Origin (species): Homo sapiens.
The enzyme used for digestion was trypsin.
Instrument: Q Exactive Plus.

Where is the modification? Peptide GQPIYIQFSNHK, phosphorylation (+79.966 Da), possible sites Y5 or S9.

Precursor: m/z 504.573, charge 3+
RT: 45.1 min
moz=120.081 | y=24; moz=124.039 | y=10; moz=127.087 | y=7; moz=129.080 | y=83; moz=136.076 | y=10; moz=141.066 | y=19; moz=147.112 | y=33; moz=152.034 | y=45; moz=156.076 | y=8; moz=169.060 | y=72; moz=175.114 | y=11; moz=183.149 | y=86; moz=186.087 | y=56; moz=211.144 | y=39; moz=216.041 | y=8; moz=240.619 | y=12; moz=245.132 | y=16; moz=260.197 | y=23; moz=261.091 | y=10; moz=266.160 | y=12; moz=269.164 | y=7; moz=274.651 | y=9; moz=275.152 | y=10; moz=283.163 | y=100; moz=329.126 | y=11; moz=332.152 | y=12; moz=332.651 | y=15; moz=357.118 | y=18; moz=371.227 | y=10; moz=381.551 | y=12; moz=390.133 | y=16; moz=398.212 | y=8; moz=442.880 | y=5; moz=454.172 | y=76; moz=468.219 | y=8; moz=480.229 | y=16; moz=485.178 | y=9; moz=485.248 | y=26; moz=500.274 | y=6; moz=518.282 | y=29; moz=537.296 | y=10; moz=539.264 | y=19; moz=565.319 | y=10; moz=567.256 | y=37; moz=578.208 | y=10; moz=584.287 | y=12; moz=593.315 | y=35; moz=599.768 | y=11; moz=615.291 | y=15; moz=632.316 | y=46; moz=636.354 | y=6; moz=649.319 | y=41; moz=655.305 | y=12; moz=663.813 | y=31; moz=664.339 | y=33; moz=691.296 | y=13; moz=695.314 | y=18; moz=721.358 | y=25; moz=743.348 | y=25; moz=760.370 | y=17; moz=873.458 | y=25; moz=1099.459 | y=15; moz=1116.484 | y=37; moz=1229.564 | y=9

GQPIY(+79.97)IQFSNHK, with Y5 as the site. Y5 fits y4 at 485.248, y5 at 632.316 and y7 at 873.458; the alternative, S9, fails to.

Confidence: 0.99
Peak assignments:
* 454.17 = internal PIY(+79.97)
* 169.06 = b2-NH3
* 186.09 = b2
* 632.32 = y5
* 567.26 = internal PIY(+79.97)I
* 1116.48 = y8
* 147.11 = y1
* 663.81 = y10²⁺
* 485.25 = y4
* 743.35 = y6-NH3
* 873.46 = y7
* 120.08 = immonium F
* 695.31 = internal PIY(+79.97)IQ
* 760.37 = y6
* 615.29 = y9²⁺
* 1099.46 = y8-NH3
* 266.16 = y2-H2O
* 655.31 = y10-NH3²⁺
* 136.08 = immonium Y
* 1229.56 = y9
* 485.18 = internal Y(+79.97)IQ
* 398.21 = y3
* 468.22 = y4-NH3
* 216.04 = immonium Y(ph)
* 442.88 = y10³⁺